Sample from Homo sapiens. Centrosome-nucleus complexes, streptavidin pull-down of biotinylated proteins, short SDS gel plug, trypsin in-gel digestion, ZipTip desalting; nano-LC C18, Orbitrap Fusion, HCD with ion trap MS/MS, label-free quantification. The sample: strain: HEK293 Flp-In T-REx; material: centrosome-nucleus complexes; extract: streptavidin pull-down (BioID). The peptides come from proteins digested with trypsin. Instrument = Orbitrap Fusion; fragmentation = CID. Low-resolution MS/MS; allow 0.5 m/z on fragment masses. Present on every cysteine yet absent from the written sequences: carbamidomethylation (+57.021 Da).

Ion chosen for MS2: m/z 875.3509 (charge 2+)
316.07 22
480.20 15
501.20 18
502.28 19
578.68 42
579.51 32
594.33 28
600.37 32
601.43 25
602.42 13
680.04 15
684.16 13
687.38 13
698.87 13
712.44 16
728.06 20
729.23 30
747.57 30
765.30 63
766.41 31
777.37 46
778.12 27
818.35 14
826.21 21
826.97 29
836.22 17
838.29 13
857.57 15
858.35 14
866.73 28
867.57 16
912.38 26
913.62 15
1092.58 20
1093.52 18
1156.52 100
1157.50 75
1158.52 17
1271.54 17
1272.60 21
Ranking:
1. ADEYDPM[+15.9949]FPNDYEK (fairly high, 85%)
2. something else (very low, 15%)
Elemental formula: C77H104N16O29S | Monoisotopic mass: 1748.6876 Da | Explained intensity: 40% | Backbone bonds with an ion: 5 of 13 | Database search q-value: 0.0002 | Protein: Splicing factor 45 (RBM17, Q96I25) | Protein positions: 97-110 | Species: Homo sapiens | Measured neutral mass: 1748.687 Da | Cleavage: one end was not made by the enzyme | Order not shown by the fragments: A1-E3, P6-M7, P9-K14
Peaks accounted for: y6 (765.30), y7 (912.38), y9 (1156.52), y9(2+) (578.68), y10 (1271.54), b3 (316.07), b5 (594.33), b7 (838.29), y6 iso1 (766.41), y9 iso1 (1157.50)